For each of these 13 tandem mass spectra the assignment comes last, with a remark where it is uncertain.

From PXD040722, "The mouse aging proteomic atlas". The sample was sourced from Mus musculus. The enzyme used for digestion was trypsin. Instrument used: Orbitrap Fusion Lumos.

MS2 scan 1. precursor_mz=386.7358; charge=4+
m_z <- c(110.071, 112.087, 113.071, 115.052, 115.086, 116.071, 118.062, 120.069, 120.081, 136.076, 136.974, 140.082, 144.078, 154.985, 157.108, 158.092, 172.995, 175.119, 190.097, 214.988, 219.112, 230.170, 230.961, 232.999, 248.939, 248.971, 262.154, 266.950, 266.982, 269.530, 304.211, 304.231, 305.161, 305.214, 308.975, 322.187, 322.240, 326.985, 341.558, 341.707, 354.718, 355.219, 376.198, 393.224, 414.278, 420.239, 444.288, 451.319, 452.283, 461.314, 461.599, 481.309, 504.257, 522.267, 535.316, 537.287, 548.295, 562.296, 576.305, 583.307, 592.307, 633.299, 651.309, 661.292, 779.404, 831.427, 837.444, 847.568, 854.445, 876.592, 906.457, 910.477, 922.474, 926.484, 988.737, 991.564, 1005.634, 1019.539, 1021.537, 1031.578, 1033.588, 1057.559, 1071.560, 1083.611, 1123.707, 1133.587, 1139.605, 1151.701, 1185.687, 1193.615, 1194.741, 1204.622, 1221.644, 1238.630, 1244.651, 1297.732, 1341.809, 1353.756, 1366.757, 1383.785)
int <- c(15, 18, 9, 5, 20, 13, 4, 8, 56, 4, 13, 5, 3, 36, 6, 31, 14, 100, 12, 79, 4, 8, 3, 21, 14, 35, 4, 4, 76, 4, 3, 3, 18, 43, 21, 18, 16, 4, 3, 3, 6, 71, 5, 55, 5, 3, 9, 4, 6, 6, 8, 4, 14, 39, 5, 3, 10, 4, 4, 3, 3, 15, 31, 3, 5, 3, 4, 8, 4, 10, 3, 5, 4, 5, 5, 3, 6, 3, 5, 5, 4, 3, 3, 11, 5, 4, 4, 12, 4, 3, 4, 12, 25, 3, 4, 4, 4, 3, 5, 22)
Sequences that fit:
- [TMTpro]-RK[TMTpro]EEAFR, 0.98
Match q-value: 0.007
Explained peaks: 112.087 -> imm(R-NH3), 120.081 -> imm(F), 157.108 -> y1-H2O, 158.092 -> y1-NH3, 175.119 -> y1, 305.161 -> y2-NH3, 305.214 -> tag ion, 322.187 -> y2, 341.558 -> b3³⁺, 376.198 -> y3-NH3, 393.224 -> y3, 461.314 -> b1, 504.257 -> y4-H2O, 522.267 -> y4, 633.299 -> y5-H2O, 651.309 -> y5, 876.592 -> b2-NH3, 1005.634 -> b3-NH3, 1083.611 -> y6, 1123.707 -> a4, 1151.701 -> b4

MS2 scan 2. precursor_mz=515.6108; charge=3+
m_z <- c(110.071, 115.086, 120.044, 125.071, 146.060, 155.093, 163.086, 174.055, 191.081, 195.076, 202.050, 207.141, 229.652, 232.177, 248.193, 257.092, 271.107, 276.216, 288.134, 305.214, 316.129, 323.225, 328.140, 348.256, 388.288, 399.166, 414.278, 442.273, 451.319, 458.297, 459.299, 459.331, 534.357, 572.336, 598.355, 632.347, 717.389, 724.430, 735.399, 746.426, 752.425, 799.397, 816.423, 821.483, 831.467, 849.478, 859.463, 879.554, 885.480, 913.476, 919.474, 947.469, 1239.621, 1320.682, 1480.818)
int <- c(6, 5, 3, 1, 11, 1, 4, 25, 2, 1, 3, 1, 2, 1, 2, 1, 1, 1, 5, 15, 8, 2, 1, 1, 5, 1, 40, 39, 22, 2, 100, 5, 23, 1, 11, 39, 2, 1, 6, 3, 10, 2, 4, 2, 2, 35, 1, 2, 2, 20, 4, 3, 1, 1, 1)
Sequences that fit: unassigned

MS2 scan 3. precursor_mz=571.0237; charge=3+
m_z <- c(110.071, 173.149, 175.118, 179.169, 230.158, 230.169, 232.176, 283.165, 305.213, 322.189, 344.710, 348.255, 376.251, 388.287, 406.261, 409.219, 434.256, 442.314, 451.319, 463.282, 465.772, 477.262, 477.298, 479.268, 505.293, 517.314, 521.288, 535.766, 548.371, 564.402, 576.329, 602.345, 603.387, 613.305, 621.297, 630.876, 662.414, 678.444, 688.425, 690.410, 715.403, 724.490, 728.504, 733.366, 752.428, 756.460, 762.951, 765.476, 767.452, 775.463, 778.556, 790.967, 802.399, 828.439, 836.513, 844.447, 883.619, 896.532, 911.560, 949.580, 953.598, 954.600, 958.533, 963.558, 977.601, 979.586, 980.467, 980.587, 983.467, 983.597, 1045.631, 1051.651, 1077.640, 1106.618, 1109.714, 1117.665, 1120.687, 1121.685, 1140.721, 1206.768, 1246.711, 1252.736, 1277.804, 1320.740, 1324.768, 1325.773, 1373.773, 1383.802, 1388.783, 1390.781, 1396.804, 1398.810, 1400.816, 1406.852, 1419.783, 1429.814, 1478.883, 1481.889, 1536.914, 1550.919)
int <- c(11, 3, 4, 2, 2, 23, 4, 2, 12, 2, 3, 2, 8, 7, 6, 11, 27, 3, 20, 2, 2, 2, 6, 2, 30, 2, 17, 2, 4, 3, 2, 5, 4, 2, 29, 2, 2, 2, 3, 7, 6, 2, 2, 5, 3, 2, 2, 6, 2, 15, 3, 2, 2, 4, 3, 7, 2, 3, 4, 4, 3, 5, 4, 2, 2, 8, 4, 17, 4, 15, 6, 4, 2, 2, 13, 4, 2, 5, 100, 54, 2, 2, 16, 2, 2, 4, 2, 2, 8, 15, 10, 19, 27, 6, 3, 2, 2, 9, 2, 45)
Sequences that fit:
- [TMTpro]-EAPPEK[TMTpro]K[TMTpro], 0.50
- anything else, 0.50
Explained peaks: 305.213 -> tag ion, 406.261 -> a1, 434.256 -> b1, 442.314 -> y2²⁺, 451.319 -> y1, 477.298 -> a2, 505.293 -> b2, 602.345 -> b3, 630.876 -> b6²⁺, 756.460 -> int. PPEK[TMTpro], 828.439 -> b5, 883.619 -> y2, 1109.714 -> y4, 1206.768 -> y5, 1277.804 -> y6

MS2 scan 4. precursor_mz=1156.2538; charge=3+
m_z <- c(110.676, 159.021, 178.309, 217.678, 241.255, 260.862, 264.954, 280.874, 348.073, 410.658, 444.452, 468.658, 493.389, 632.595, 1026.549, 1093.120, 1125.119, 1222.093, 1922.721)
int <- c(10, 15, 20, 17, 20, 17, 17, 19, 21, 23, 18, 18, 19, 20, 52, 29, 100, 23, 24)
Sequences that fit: unidentified

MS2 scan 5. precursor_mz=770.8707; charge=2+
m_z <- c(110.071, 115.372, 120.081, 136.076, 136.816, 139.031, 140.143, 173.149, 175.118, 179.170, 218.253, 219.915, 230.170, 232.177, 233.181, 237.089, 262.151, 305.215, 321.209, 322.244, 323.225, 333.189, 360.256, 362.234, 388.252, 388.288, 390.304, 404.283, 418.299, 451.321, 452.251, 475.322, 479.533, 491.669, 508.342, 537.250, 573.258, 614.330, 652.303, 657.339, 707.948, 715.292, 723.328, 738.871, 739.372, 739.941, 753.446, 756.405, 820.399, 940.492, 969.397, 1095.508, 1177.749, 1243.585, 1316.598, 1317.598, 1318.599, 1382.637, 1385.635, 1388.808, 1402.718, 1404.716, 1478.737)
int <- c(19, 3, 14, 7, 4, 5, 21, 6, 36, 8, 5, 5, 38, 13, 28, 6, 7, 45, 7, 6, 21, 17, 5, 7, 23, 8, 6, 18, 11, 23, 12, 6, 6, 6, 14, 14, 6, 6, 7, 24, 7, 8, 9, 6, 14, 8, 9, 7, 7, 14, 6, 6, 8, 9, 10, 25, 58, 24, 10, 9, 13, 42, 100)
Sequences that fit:
- [+304.2071]-M[+15.9949]C[+45.9877]PSVC[+45.9877]GK[+304.2071], 0.90
Explained peaks: 305.215 -> tag ion, 451.321 -> y1, 452.251 -> b1, 508.342 -> y2, 537.250 -> b2-CH4SO, 573.258 -> a2, 657.339 -> y3, 738.871 -> parent-CH4SO²⁺, 756.405 -> y4, 820.399 -> b5-CH4SO, 940.492 -> y6, 969.397 -> b6-CH4SO

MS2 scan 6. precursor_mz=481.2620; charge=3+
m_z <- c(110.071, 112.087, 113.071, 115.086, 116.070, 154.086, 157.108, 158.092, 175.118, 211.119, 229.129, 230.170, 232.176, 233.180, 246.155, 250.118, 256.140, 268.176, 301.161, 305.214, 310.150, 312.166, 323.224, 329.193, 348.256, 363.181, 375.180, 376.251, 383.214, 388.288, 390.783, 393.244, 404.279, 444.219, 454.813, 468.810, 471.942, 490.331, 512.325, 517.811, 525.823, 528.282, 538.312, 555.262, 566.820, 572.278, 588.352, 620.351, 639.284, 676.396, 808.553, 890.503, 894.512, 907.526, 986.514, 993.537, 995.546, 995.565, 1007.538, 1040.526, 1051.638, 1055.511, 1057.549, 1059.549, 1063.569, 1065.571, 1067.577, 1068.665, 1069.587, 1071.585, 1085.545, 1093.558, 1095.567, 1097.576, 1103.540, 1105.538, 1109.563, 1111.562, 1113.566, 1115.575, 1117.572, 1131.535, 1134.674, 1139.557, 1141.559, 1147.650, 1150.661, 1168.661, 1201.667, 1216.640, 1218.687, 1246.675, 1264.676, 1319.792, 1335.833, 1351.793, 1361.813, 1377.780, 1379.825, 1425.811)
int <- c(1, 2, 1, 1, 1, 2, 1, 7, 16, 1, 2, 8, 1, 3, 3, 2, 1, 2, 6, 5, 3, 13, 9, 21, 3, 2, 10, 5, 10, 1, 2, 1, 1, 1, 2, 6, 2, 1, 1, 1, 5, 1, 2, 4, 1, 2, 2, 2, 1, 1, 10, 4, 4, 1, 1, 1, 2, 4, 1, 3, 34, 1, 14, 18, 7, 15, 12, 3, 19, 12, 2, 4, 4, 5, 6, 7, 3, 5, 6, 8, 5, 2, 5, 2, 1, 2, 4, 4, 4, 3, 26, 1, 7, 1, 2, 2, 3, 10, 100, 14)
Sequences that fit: unknown

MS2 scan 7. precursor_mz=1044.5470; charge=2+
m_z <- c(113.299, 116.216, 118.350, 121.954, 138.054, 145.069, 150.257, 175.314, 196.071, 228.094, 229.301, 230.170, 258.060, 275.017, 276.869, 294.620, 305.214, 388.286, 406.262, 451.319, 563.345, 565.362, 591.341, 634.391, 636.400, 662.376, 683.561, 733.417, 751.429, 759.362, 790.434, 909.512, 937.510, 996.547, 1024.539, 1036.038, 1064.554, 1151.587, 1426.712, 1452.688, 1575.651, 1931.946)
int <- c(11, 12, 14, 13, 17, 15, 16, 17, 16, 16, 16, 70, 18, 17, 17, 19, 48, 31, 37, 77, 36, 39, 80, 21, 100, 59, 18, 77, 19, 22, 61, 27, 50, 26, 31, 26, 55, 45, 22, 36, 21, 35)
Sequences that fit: unknown

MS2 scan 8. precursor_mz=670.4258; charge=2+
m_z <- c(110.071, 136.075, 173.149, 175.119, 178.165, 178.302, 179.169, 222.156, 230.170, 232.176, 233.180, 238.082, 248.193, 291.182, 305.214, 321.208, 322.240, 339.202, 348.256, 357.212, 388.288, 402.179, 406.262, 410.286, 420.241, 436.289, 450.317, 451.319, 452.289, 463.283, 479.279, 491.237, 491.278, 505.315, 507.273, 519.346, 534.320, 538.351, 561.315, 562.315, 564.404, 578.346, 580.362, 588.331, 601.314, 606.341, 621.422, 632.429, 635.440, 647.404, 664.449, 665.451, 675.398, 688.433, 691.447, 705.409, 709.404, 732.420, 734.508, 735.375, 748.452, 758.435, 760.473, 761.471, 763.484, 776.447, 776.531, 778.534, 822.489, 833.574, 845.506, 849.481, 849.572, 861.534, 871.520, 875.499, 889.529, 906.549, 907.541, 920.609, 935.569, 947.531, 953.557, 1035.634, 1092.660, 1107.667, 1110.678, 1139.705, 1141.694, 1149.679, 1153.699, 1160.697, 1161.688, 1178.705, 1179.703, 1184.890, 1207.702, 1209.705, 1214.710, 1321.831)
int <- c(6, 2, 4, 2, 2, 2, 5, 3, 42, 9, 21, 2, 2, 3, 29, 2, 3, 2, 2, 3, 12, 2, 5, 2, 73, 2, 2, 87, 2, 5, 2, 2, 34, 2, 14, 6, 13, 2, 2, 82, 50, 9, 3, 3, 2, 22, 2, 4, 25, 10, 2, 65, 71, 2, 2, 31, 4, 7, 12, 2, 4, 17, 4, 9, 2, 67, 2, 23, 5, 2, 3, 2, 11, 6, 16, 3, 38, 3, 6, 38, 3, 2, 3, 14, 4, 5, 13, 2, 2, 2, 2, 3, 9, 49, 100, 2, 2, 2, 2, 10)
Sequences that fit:
- [TMTpro]-DAAITLK[TMTpro], 0.85
- anything else, 0.15
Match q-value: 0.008
Explained peaks: 305.214 -> tag ion, 357.212 -> int. AAIT, 420.241 -> b1, 451.319 -> y1, 463.283 -> a2, 491.278 -> b2, 534.320 -> a3, 562.315 -> b3, 564.404 -> y2, 647.404 -> a4, 665.451 -> y3, 675.398 -> b4, 748.452 -> a5, 758.435 -> b5-H2O, 776.447 -> b5, 778.534 -> y4, 849.572 -> y5, 861.534 -> a6, 871.520 -> b6-H2O, 889.529 -> b6, 920.609 -> y6

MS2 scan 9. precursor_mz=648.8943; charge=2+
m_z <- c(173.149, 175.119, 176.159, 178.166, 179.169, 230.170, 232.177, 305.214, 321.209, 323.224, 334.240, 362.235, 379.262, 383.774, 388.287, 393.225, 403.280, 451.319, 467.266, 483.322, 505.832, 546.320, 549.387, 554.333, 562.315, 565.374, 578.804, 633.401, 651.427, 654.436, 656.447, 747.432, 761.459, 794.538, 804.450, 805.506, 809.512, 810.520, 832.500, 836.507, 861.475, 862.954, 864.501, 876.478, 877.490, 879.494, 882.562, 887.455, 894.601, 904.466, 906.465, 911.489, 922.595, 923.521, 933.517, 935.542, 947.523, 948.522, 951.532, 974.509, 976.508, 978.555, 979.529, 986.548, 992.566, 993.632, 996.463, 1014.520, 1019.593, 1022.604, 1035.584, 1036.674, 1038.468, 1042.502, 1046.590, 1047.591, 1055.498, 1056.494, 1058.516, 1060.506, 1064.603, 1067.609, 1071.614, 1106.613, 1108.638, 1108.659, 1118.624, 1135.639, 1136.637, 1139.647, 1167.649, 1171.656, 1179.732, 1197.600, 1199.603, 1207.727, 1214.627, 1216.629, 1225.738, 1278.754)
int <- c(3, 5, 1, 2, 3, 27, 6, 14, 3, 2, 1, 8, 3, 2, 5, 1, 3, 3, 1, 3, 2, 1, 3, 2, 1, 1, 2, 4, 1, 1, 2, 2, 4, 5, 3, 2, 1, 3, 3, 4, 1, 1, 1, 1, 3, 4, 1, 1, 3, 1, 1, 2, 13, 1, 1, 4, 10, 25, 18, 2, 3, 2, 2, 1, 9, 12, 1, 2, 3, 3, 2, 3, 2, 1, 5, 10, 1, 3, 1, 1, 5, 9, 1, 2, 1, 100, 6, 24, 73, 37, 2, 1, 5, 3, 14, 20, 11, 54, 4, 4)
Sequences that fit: unassigned

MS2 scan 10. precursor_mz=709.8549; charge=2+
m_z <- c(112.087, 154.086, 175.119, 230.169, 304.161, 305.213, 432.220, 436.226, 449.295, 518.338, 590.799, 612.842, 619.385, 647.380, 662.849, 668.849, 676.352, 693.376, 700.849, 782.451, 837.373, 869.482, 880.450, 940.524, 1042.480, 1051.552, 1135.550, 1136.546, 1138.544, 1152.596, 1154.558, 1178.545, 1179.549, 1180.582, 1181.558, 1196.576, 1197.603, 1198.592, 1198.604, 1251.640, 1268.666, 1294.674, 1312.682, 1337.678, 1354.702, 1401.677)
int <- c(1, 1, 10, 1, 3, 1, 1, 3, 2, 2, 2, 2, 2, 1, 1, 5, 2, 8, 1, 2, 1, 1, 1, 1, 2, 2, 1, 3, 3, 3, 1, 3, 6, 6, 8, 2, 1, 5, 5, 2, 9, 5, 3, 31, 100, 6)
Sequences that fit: not identified

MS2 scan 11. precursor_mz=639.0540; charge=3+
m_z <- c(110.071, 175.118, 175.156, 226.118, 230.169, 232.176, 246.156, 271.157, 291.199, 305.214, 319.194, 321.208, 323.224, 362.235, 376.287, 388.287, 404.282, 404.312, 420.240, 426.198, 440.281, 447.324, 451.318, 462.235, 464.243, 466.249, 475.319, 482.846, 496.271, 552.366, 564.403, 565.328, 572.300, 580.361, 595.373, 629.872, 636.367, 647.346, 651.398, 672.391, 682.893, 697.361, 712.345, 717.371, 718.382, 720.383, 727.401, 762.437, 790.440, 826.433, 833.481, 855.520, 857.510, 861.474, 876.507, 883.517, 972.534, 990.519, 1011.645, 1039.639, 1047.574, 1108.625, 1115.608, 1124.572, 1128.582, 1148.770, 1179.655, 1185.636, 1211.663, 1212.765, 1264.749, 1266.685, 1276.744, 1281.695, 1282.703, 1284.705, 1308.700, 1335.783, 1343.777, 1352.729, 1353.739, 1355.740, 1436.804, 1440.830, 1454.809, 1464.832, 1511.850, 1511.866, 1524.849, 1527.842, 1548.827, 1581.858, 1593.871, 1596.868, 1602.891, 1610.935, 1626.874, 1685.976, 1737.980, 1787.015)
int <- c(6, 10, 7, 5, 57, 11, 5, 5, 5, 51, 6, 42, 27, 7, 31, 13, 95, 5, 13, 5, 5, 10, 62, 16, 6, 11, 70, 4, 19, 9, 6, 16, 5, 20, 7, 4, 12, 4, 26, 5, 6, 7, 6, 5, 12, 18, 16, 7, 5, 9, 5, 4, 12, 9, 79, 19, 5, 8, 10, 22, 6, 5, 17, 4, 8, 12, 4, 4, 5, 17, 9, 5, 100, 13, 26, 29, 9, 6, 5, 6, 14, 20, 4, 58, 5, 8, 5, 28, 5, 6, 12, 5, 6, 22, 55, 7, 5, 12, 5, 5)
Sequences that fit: unassigned

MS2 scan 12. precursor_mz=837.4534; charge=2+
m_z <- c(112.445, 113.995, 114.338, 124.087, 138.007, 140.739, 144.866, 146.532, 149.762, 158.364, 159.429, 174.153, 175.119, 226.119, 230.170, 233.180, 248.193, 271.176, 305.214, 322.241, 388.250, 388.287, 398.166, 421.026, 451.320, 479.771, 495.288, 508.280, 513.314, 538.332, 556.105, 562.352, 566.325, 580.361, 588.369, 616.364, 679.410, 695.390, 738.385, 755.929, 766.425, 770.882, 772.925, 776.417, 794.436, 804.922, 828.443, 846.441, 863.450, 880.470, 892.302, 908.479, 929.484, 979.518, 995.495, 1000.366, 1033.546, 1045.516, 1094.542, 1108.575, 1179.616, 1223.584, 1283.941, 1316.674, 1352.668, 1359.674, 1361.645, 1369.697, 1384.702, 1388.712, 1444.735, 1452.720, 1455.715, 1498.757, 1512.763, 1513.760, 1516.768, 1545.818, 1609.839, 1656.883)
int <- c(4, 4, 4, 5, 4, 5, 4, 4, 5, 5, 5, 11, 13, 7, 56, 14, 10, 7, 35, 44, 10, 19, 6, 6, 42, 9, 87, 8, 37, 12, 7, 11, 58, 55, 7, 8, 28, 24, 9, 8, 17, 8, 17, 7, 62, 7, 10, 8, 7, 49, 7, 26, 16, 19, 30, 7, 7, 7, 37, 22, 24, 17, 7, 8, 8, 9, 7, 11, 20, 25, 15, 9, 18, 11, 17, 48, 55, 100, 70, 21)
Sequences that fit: unknown

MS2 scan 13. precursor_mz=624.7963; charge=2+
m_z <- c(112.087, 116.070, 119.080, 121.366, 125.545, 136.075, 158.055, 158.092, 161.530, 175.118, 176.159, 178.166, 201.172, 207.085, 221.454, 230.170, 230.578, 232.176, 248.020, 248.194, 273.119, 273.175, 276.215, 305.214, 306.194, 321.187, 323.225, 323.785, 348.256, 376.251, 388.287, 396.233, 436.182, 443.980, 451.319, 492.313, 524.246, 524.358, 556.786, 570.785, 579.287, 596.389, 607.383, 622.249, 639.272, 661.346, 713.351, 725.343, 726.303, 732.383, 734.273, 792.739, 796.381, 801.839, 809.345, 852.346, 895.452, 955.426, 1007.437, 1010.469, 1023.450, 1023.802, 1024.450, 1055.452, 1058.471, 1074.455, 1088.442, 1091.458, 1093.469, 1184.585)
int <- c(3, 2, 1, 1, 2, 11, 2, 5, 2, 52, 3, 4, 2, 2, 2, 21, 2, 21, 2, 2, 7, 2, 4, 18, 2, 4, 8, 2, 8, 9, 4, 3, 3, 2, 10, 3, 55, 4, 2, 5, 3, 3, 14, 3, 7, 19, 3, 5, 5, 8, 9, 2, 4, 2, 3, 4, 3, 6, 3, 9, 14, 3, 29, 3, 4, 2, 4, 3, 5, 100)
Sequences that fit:
- [TMTpro]-SMSDSFDR, 0.75
- anything else, 0.25
Explained peaks: 112.087 -> imm(R-NH3), 158.092 -> y1-NH3, 175.118 -> y1, 273.119 -> y2-NH3, 305.214 -> tag ion, 524.246 -> y4, 622.249 -> y5-NH3, 639.272 -> y5, 725.343 -> b4, 726.303 -> y6